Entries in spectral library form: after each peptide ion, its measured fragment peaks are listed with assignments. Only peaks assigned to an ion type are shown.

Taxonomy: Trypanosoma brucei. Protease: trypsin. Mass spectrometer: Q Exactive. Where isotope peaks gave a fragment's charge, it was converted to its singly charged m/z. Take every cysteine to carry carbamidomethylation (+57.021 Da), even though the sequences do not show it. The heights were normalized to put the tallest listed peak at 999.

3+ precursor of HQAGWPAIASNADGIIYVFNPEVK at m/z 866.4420
101.072 / 368 (Imm-Q)
102.056 / 257 (Imm-E)
110.072 / 303 (Imm-H)
120.081 / 667 (Imm-F)
129.103 / 546 (y1-H2O+)
130.087 / 215 (y1-NH3+)
136.076 / 750 (Imm-Y)
147.113 / 284 (y1+)
159.092 / 303 (Imm-W)
286.140 / 146 (internal DGI)
472.277 / 843 (y4+)
552.272 / 183 (a5+)
580.261 / 601 (b5+)
586.321 / 478 (y5+)
733.388 / 646 (y6+)
745.377 / 196 (b15++)
748.357 / 674 (b7+)
832.463 / 404 (y7+)
833.445 / 237 (a8+)
861.440 / 655 (b8+)
932.475 / 331 (b9+)
995.529 / 999 (y8+)
1108.609 / 451 (y9+)
1204.585 / 147 (b12+)
1376.627 / 197 (b14+)
Confidence: 99%

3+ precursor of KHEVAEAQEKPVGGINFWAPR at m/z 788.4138
101.072 / 23 (Imm-Q)
102.056 / 28 (Imm-E)
110.072 / 117 (Imm-H)
169.134 / 65 (internal PV-CO)
175.120 / 41 (y1+)
197.129 / 48 (internal PV)
240.135 / 91 (internal EK-H2O)
258.145 / 26 (internal EK)
266.162 / 68 (b2+)
267.109 / 57 (internal HE)
272.172 / 48 (y2+)
329.147 / 23 (internal EAQ)
343.208 / 42 (y3+)
366.177 / 24 (internal HEV)
377.196 / 36 (b3-H2O+)
395.202 / 27 (b3+)
494.272 / 39 (b4+)
529.289 / 24 (y4+)
565.312 / 24 (b5+)
676.357 / 24 (y5+)
694.355 / 67 (b6+)
747.383 / 21 (b7-H2O+)
790.403 / 90 (y6+)
835.437 / 22 (y15++)
893.447 / 62 (b8+)
960.513 / 28 (y8+)
1000.502 / 23 (y9-NH3+)
1022.492 / 149 (b9+)
1116.596 / 82 (y10+)
1150.597 / 50 (b10+)
1213.650 / 999 (y11+)
1341.744 / 87 (y12+)
1869.961 / 87 (y17+)
1969.029 / 130 (y18+)
2080.046 / 39 (y19-H2O+)
2098.076 / 246 (y19+)
2235.133 / 286 (y20+)
2363.229 / 277 (prec+)
Confidence: 99%

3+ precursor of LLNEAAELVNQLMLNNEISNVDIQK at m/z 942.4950
101.071 / 190 (Imm-Q)
104.053 / 98 (Imm-M)
129.103 / 63 (y1-H2O+)
130.086 / 66 (y1-NH3+)
147.113 / 96 (y1+)
199.181 / 191 (a2+)
201.124 / 77 (internal IS)
226.082 / 111 (internal NE-H2O)
227.176 / 117 (b2+)
243.109 / 333 (internal NQ)
244.093 / 224 (internal NE)
258.146 / 185 (y2-NH3+)
275.171 / 114 (y2+)
356.193 / 129 (internal NQL)
357.176 / 90 (internal LNE)
388.255 / 86 (y3+)
428.217 / 53 (internal LNEA)
455.260 / 66 (internal LVNQ)
503.284 / 482 (y4+)
541.300 / 79 (b5+)
612.341 / 55 (b6+)
716.392 / 132 (y6+)
724.362 / 51 (b7-NH3+)
741.378 / 96 (b7+)
803.423 / 999 (y7+)
837.430 / 117 (b8-NH3+)
854.463 / 224 (b8+)
916.510 / 420 (y8+)
936.501 / 57 (prec-H2O+++)
953.522 / 257 (b9+)
1159.582 / 276 (y10+)
1195.625 / 150 (b11+)
1256.615 / 93 (y11-NH3+)
1273.627 / 337 (y11+)
1386.711 / 110 (y12+)
1517.740 / 146 (y13+)
Confidence: 99%

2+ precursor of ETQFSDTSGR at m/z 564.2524
101.072 / 363 (Imm-Q)
102.055 / 156 (a1+)
112.087 / 55 (Imm-R-NH3)
120.081 / 219 (Imm-F)
157.109 / 47 (y1-H2O+)
158.093 / 72 (y1-NH3+)
175.119 / 567 (y1+)
213.088 / 122 (b2-H2O+)
319.171 / 44 (y3+)
341.146 / 315 (b3-H2O+)
420.221 / 476 (y4+)
440.205 / 142 (y8-H2O++)
535.247 / 390 (y5+)
622.279 / 999 (y6+)
769.345 / 963 (y7+)
880.384 / 281 (y8-NH3+)
897.407 / 158 (y8+)
Confidence: 99%

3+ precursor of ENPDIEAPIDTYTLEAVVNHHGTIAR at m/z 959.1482
110.072 / 54 (Imm-H)
136.076 / 274 (Imm-Y)
175.120 / 165 (y1+)
226.082 / 68 (b2-H2O+)
244.093 / 147 (b2+)
326.171 / 242 (internal PDI)
343.198 / 52 (internal GTIA)
438.161 / 125 (b4-H2O+)
455.218 / 139 (internal PDIE)
456.173 / 49 (b4+)
517.311 / 75 (y5+)
526.252 / 118 (internal PDIEA)
654.367 / 100 (y6+)
866.396 / 47 (b8+)
891.454 / 72 (y16++)
905.471 / 155 (y8+)
1004.549 / 154 (y9+)
1005.516 / 47 (y18++)
1103.588 / 52 (y10+)
1145.067 / 70 (y21-H2O++)
1174.634 / 138 (y11+)
1303.676 / 90 (y12+)
1517.802 / 65 (y14+)
2089.063 / 117 (y19-H2O+)
2107.092 / 999 (y19+)
2178.136 / 456 (y20+)
2307.179 / 268 (y21+)
Confidence: 99%